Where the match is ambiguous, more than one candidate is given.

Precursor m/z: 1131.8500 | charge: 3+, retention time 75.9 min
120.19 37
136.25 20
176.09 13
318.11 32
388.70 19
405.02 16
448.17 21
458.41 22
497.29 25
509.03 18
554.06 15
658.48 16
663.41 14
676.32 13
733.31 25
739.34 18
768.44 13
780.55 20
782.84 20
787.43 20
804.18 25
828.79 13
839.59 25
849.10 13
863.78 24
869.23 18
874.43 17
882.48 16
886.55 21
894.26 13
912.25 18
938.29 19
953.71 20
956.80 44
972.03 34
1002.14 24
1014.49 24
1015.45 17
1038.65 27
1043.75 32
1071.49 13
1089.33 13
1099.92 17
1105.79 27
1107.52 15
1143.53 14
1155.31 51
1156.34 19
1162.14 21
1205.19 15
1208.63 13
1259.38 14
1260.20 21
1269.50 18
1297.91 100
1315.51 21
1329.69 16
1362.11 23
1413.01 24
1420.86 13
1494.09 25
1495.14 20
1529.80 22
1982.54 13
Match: FTSAYTEGQVIDVC(+57.02)VAHGEGNYFADSETIGR (0.85)
Elemental formula: C147H217N39O52S
Calculated monoisotopic mass: 3392.5255 Da
Matched intensity: 32%
Bond coverage: 11 of 30
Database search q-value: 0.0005
Source protein: Phosphoribosylformylglycinamidine synthase subunit PurQ (purQ, A0A1S1P3A1)
Protein's organism: Methylorubrum extorquens
What each peak is:
120.19 37 Imm-F
136.25 20 Imm-Y
176.09 13 ?
318.11 32 b3-H2O
388.70 19 ?
405.02 16 ?
448.17 21 ?
458.41 22 ?
497.29 25 ?
509.03 18 ?
554.06 15 ?
658.48 16 ?
663.41 14 ?
676.32 13 ?
733.31 25 y20 3+
739.34 18 ?
768.44 13 ?
780.55 20 ?
782.84 20 ?
787.43 20 ?
804.18 25 ?
828.79 13 ?
839.59 25 ?
849.10 13 ?
863.78 24 ?
869.23 18 ?
874.43 17 ?
882.48 16 ?
886.55 21 ?
894.26 13 ?
912.25 18 y17 2+
938.29 19 ?
953.71 20 ?
956.80 44 ?
972.03 34 ?
1002.14 24 ?
1014.49 24 ?
1015.45 17 ?
1038.65 27 ?
1043.75 32 ?
1071.49 13 ?
1089.33 13 ?
1099.92 17 ?
1105.79 27 ?
1107.52 15 ?
1143.53 14 ?
1155.31 51 y21 2+
1156.34 19 ?
1162.14 21 ?
1205.19 15 y22 2+
1208.63 13 ?
1259.38 14 ?
1260.20 21 y23-H2O 2+
1269.50 18 y23 2+
1297.91 100 y24 2+
1315.51 21 ?
1329.69 16 y12
1362.11 23 y25 2+
1413.01 24 y26 2+
1420.86 13 ?
1494.09 25 y27 2+
1495.14 20 ?
1529.80 22 y28 2+
1982.54 13 ?

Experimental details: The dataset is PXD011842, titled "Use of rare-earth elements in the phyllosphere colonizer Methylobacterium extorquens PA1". The sample was sourced from Methylorubrum extorquens PA1. Recorded for this sample: strain: PA1; material: bacterial cells. Proteins were cut into peptides with trypsin. Spectra from Orbitrap Fusion, fragmentation method HCD. Expect fragment mass errors of up to 0.5 m/z.